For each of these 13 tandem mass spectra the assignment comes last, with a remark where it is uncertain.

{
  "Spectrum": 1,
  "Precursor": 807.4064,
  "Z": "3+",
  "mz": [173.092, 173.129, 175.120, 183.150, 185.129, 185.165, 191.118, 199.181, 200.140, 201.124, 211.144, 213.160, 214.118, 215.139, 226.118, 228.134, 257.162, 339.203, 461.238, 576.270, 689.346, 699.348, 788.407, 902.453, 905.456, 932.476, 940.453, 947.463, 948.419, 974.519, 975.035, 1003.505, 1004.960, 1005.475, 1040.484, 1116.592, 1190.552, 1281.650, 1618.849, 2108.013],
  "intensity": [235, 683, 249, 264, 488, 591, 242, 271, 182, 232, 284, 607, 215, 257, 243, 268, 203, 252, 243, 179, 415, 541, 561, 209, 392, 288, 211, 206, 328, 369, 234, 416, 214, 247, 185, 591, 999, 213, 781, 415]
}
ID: ERENASFNLEILTNVLDGGAEK picked at isotope +1 (prob. 0.90)
Explained intensity: 28%
Measured neutral mass: 2419.197 Da (M+1 peak)
Peak assignments:
m/z 461.238: y5
m/z 576.270: y6
m/z 689.346: y7
m/z 788.407: y8
m/z 902.453: y9
m/z 948.419: b8
m/z 1003.505: y10
m/z 1116.592: y11
m/z 1190.552: b10

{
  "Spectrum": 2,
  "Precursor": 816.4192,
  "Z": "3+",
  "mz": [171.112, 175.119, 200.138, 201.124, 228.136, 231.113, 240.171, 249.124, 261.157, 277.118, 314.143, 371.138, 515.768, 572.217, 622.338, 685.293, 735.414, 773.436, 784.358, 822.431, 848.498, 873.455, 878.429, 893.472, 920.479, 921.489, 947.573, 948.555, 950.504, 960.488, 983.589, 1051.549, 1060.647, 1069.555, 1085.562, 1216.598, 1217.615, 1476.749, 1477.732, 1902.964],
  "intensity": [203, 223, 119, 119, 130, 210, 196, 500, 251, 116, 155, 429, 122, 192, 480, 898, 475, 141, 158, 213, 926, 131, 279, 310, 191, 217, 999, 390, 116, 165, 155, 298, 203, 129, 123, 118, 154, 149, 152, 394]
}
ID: EFPGIGQQIFIDAHAALTEFNK picked at isotope +1 (prob. 0.90)
Explained intensity: 24%
Measured neutral mass: 2446.236 Da (M+1 peak)
Peak assignments:
m/z 228.136: int(GIG)
m/z 249.124: a2
m/z 261.157: y2
m/z 277.118: b2
m/z 314.143: int(GQQ)
m/z 515.768: y9++
m/z 822.431: y7
m/z 893.472: y8
m/z 1085.562: y20++
m/z 1216.598: y11
m/z 1476.749: y13
m/z 1902.964: y17

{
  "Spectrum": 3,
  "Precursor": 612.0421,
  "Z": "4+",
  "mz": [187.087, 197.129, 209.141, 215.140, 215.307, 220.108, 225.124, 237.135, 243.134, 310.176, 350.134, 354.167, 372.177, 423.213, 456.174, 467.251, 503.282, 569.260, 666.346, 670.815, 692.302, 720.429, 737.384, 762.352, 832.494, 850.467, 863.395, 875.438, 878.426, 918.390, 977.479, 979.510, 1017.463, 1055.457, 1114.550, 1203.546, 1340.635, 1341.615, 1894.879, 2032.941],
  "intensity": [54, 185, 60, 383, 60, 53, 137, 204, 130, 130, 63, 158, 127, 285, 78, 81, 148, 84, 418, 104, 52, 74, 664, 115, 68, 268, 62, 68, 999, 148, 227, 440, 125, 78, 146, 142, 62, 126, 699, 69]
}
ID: GAWVHPEVDNPEHVPDDQIYK (prob. 0.40)
Measured neutral mass: 2444.139 Da
Peak assignments:
m/z 310.176: y2
m/z 423.213: int(WVH)
m/z 456.174: int(DNPE)
m/z 666.346: y5
m/z 670.815: y11++
m/z 878.426: y7
m/z 977.479: y8
m/z 1114.550: y9
m/z 1340.635: y11
m/z 1894.879: y16

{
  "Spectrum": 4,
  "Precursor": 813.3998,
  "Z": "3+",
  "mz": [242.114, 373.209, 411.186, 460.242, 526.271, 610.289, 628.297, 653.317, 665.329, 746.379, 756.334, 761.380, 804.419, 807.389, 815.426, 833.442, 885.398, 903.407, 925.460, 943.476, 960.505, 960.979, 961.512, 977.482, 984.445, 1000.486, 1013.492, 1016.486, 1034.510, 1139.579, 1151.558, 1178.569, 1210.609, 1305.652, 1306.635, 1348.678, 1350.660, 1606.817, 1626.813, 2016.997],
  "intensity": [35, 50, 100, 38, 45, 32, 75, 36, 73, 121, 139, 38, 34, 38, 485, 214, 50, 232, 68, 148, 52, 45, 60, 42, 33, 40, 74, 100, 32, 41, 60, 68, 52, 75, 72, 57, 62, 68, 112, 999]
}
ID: VDGVYQVIEYSEIQPETAELR (prob. 0.60)
Measured neutral mass: 2437.178 Da
Peak assignments:
m/z 761.380: b7
m/z 807.389: p-H2O+++
m/z 815.426: y7
m/z 925.460: y8-H2O
m/z 943.476: y8
m/z 1034.510: y17++

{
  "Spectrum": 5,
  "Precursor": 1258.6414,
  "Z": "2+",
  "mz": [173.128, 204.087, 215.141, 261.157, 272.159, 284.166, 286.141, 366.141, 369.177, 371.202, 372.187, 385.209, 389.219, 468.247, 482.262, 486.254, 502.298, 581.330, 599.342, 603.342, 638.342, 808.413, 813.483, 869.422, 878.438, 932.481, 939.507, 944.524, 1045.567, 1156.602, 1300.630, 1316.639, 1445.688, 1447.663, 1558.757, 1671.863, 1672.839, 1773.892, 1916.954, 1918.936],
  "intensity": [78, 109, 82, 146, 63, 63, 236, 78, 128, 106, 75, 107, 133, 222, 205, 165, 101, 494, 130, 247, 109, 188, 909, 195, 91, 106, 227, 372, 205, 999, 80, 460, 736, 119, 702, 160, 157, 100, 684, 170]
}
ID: N(deam)GLVTIGSTLLEC(cam)PDMPLTLQNK picked at isotope +1 (prob. 0.90)
Explained intensity: 80%
Measured neutral mass: 2515.268 Da (M+1 peak)
Peak assignments:
m/z 215.141: int(TI)
m/z 261.157: y2
m/z 272.159: int(TIG)
m/z 286.141: b3
m/z 371.202: y3-H2O
m/z 372.187: y3-NH3
m/z 385.209: b4
m/z 389.219: y3
m/z 468.247: b5-H2O
m/z 486.254: b5
m/z 502.298: y4
m/z 581.330: b6-H2O
m/z 599.342: b6
m/z 603.342: y5
m/z 638.342: b7-H2O
m/z 813.483: y7
m/z 878.438: y15-NH3++
m/z 939.507: b10-H2O
m/z 944.524: y8
m/z 1156.602: y10
m/z 1316.639: y11
m/z 1445.688: y12
m/z 1558.757: y13
m/z 1671.863: y14
m/z 1916.954: y17

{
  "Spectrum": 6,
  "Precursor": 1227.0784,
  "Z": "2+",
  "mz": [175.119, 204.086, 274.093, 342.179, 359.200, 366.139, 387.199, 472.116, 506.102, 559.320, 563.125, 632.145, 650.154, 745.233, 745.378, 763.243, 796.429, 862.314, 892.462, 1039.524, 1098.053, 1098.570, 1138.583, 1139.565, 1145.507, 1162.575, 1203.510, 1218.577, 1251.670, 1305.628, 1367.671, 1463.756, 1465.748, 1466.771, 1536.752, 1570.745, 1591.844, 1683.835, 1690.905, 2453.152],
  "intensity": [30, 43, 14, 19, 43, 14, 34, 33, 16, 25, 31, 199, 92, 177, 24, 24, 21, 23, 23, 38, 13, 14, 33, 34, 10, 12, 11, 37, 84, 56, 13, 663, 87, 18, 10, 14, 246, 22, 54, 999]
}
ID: C(pyrocam)DSC(cam)GSLVKPDIVFFGESLPSR (prob. 0.75)
Measured neutral mass: 2452.142 Da
Peak assignments:
m/z 175.119: y1
m/z 342.179: y3-NH3
m/z 359.200: y3
m/z 506.102: b4
m/z 559.320: y5
m/z 563.125: b5
m/z 632.145: b6-H2O
m/z 650.154: b6
m/z 745.233: b7-H2O
m/z 745.378: y7
m/z 763.243: b7
m/z 796.429: y14++
m/z 862.314: b8
m/z 892.462: y8
m/z 1039.524: y9
m/z 1098.053: y20++
m/z 1138.583: y10
m/z 1218.577: p-NH3++
m/z 1251.670: y11
m/z 1463.756: y13
m/z 1591.844: y14
m/z 1690.905: y15
m/z 2453.152: p

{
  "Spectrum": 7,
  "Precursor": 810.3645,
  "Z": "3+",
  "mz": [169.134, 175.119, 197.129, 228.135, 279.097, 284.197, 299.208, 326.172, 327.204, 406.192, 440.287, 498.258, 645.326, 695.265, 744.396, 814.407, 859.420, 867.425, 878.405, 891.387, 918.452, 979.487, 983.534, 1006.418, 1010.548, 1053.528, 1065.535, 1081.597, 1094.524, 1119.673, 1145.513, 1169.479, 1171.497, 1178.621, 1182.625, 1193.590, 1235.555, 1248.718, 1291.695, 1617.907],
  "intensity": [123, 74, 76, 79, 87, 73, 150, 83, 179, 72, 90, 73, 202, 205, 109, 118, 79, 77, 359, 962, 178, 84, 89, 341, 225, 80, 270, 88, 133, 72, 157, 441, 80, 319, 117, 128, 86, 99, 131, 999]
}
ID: VAAVNAMGTGEFSEGSMETAPSER picked at isotope +1 (prob. 0.20); else C(cam)M(ox)QPNGDTEC(cam)LEKAETKFVR (prob. 0.10)
Measured neutral mass: 2428.072 Da (M+1 peak)
Peak assignments for the leading candidate:
m/z 175.119: y1
m/z 1235.555: b13

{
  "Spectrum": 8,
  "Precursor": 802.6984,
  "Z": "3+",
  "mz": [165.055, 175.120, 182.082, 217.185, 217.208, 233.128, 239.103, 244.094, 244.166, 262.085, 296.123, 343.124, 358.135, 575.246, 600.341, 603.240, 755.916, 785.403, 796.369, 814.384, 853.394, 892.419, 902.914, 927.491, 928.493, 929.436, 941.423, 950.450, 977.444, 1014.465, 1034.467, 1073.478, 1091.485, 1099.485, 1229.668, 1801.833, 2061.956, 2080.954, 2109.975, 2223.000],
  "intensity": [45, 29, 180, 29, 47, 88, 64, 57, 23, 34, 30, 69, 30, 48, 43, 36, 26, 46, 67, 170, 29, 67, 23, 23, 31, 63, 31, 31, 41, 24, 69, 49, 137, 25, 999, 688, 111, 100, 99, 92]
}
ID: DGKLLEENDHYMINEDQEGR picked at isotope +1 (prob. 0.35); else QGDGLQTSFTGDEKDSSFSSGVR picked at isotope +1 (prob. 0.10)
Measured neutral mass: 2405.073 Da (M+1 peak)
Peak assignments for the leading candidate:
m/z 175.120: y1
m/z 785.403: b7
m/z 796.369: p-H2O+++
m/z 892.419: b15-H2O++
m/z 1014.465: b9
m/z 1073.478: y9-H2O
m/z 1091.485: y9
m/z 1801.833: b15

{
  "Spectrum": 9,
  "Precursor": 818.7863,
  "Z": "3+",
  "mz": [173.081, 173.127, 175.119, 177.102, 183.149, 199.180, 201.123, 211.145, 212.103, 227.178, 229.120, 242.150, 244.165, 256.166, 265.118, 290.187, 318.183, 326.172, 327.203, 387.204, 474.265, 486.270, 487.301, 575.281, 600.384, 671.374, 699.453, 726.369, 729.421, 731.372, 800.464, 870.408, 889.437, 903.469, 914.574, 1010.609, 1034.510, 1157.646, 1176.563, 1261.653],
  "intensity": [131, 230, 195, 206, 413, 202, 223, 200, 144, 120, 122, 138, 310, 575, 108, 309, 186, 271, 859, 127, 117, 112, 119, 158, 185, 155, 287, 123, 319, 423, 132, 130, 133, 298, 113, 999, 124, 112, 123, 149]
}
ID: (carb)-IVAFADAAVAPIDFPIAPAFAVPK (prob. 0.40)
Measured neutral mass: 2453.337 Da
Peak assignments:
m/z 242.150: int(AAV)
m/z 244.165: y2
m/z 256.166: b2
m/z 318.183: int(VAF)
m/z 326.172: int(PID)
m/z 327.203: b3
m/z 387.204: int(APAF)
m/z 474.265: b4
m/z 486.270: int(PAFAV)
m/z 729.421: y7
m/z 731.372: b7
m/z 800.464: y8
m/z 1010.609: y10

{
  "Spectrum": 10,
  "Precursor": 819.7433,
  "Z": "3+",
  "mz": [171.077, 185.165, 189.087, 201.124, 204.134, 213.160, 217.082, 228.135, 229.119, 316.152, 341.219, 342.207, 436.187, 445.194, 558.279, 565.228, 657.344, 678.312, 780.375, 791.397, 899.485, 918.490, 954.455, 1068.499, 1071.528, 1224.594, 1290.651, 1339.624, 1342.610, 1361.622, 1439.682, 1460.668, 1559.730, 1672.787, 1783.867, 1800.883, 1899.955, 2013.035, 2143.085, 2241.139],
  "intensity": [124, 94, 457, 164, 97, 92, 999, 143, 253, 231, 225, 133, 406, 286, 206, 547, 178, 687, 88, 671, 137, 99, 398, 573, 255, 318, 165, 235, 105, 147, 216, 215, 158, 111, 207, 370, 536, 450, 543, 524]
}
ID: SEVELVQLVVDGVNYLIEC(cam)EK and a sodium ion in place of a proton (+21.982 Da), position not fixed by the fragments (prob. 0.90)
Measured neutral mass: 2456.208 Da
Peak assignments:
m/z 185.165: int(LV-CO)
m/z 189.087: a2
m/z 201.124: int(EV-CO)
m/z 213.160: int(LV)
m/z 217.082: b2
m/z 228.135: int(VQ)
m/z 229.119: int(EV)
m/z 316.152: b3
m/z 341.219: int(LVQ)
m/z 436.187: y3
m/z 445.194: b4
m/z 558.279: b5
m/z 565.228: y4
m/z 657.344: b6
m/z 678.312: y5
m/z 780.375: y13++
m/z 791.397: y6
m/z 954.455: y7
m/z 1068.499: y8
m/z 1071.528: y18++
m/z 1224.594: y10
m/z 1290.651: b12
m/z 1460.668: y12
m/z 1559.730: y13
m/z 1783.867: y15-NH3
m/z 1800.883: y15
m/z 1899.955: y16
m/z 2013.035: y17
m/z 2241.139: y19

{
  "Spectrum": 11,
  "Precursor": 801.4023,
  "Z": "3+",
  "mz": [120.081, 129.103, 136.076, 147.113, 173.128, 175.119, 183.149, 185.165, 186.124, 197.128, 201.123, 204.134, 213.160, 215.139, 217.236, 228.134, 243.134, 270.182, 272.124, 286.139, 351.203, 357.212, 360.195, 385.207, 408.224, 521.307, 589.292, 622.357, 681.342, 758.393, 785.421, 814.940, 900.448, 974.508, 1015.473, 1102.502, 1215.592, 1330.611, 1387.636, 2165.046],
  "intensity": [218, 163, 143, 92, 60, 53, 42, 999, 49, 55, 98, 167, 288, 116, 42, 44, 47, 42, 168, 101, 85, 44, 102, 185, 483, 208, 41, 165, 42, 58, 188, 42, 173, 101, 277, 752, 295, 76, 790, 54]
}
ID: M(ox)GEKLARLVGDLSDDYTIGFGK picked at isotope +1 (prob. 0.90)
Explained intensity: 90%
Measured neutral mass: 2401.185 Da (M+1 peak)
Peak assignments:
m/z 120.081: immonium F
m/z 129.103: y1-H2O
m/z 136.076: immonium Y
m/z 147.113: y1
m/z 173.128: int(LS-CO)
m/z 185.165: int(LV-CO)
m/z 186.124: y2-H2O
m/z 197.128: int(TI-H2O)
m/z 201.123: int(LS)
m/z 204.134: y2
m/z 213.160: int(LV)
m/z 215.139: int(TI)
m/z 270.182: int(LVG)
m/z 272.124: int(VGD)
m/z 286.139: int(GDL)
m/z 351.203: y3
m/z 385.207: int(LVGD)
m/z 408.224: y4
m/z 521.307: y5
m/z 622.357: y6
m/z 785.421: y7
m/z 900.448: y8
m/z 1015.473: y9
m/z 1102.502: y10
m/z 1215.592: y11
m/z 1330.611: y12
m/z 1387.636: y13

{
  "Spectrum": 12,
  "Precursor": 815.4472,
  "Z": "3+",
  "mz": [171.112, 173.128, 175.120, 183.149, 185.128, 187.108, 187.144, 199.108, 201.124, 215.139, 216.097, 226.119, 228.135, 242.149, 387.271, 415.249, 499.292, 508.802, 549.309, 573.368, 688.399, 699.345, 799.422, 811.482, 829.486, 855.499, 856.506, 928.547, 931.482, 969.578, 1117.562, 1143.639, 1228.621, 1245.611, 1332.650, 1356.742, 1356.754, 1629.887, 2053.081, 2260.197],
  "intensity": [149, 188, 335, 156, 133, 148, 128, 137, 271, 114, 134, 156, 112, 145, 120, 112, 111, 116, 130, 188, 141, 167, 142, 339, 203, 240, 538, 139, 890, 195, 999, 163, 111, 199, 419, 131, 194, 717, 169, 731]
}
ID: ALPPAVHLLTVSQWDQDSVLVR (prob. 0.90)
Explained intensity: 55%
Measured neutral mass: 2443.320 Da
Specificity: one end was not made by the enzyme
Peak assignments:
m/z 171.112: int(AV)
m/z 173.128: int(TV-CO)
m/z 175.120: y1
m/z 185.128: b2
m/z 187.108: int(VS)
m/z 187.144: int(LT-CO)
m/z 201.124: int(TV)
m/z 215.139: int(LT)
m/z 216.097: int(SQ)
m/z 387.271: y3
m/z 573.368: y5
m/z 688.399: y6
m/z 799.422: y7-NH3
m/z 931.482: y8
m/z 1117.562: y9
m/z 1245.611: y10
m/z 1332.650: y11
m/z 2260.197: y20

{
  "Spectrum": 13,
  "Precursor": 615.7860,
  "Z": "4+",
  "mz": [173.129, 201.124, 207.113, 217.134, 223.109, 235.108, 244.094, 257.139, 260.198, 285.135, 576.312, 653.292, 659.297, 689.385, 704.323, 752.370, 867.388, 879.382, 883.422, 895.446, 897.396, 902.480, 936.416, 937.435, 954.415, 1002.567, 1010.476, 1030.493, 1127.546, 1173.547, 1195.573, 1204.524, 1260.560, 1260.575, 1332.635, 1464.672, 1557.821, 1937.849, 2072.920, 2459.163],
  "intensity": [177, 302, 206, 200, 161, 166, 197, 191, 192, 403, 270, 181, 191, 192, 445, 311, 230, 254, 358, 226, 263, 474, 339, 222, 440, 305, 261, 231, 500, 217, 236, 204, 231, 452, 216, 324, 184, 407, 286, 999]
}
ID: ELH(cam)SEVDSVFSYDGHFYMIK (prob. 0.45); else ELHSE(cam)VDSVFSYDGHFYMIK (prob. 0.10); else E(cam)LHSEVDSVFSYDGHFYMIK (prob. 0.10); else (cam)-ELHSEVDSVFSYDGHFYMIK (prob. 0.05)
Measured neutral mass: 2459.115 Da
Peak assignments for the leading candidate:
m/z 260.198: y2
m/z 653.292: b5
m/z 704.323: y11++
m/z 752.370: b6
m/z 867.388: b7
m/z 895.446: y7
m/z 936.416: b8-H2O
m/z 954.415: b8
m/z 1010.476: y8
m/z 1173.547: y9
m/z 1260.575: y10

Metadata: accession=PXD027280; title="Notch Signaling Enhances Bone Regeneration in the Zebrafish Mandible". This one is from Danio rerio. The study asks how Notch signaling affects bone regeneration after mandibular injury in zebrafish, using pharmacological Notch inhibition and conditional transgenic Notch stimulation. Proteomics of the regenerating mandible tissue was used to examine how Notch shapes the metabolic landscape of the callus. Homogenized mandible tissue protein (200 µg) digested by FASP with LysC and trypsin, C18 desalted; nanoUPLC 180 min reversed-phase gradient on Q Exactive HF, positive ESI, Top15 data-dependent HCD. Cleaved with trypsin. The instrument in this experiment was Q Exactive HF. Charge deconvolution was applied to those fragments whose charge was readable.